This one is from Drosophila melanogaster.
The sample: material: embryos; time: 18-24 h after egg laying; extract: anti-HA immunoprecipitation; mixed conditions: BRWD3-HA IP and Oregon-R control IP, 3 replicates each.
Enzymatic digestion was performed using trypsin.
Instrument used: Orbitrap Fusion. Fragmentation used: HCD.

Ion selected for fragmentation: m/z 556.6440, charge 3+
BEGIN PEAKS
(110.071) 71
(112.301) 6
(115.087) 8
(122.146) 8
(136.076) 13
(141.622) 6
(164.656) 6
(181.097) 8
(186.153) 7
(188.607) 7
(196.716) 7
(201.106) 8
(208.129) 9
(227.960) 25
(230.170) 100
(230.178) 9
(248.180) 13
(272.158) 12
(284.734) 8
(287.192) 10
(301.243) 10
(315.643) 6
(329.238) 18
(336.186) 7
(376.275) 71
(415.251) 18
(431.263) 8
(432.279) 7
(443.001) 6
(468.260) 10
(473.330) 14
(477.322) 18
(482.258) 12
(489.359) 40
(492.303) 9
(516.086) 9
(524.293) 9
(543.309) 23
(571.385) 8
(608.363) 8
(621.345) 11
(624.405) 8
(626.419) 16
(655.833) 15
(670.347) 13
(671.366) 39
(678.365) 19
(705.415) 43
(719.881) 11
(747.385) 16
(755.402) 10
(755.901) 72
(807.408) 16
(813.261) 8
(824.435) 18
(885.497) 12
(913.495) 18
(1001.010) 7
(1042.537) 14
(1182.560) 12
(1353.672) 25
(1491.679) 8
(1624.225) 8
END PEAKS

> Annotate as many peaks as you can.
376.275 y1 | 477.322 y2 | 608.363 y3 | 705.415 y4 | 431.263 y5^2 | 524.293 y7^2 | 670.347 y9^2 | 329.238 b1 | 492.303 b2 | 621.345 b3 | 678.365 b4 | 807.408 b5 | 482.258 b6^2 | 301.243 a1 | 136.076 immonium Y | 230.170 intact tag

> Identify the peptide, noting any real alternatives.
#1 (+229.16)-VYEGERPMTK(+229.16): high

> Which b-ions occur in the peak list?
b1, b2, b3, b4, b5 and b6.